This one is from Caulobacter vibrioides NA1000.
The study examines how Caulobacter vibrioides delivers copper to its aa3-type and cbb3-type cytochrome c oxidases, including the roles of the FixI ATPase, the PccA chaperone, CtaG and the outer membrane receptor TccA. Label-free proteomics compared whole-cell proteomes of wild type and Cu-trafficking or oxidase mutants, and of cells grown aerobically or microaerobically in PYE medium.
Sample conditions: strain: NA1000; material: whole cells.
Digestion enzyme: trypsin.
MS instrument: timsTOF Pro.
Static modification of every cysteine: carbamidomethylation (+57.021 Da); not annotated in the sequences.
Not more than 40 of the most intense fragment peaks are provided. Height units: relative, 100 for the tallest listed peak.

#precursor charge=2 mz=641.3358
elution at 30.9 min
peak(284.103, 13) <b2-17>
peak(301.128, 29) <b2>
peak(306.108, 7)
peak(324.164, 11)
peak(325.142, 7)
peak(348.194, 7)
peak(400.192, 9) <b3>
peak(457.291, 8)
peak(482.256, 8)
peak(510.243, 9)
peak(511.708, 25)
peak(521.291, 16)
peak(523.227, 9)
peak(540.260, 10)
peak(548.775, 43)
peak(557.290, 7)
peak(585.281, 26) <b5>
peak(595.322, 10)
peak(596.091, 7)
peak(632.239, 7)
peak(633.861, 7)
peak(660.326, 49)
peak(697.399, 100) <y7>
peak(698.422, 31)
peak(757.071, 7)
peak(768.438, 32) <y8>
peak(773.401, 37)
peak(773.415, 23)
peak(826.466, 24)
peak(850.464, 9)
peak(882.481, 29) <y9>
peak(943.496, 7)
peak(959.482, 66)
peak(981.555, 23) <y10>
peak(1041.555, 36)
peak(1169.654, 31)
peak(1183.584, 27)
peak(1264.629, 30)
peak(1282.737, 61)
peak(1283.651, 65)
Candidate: WNVNAPPGVATR (0.90)
Mods: none | Chemical formula: C57H88N18O16 | Monoisotopic mass: 1280.6626 Da | Matched intensity: 27% | Bonds covered: 4 of 11 | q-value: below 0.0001 | From protein: TolB protein (CCNA_00115, A0A0H3C2S9) | Protein positions: 46-57 | Neutral mass: 1280.657 Da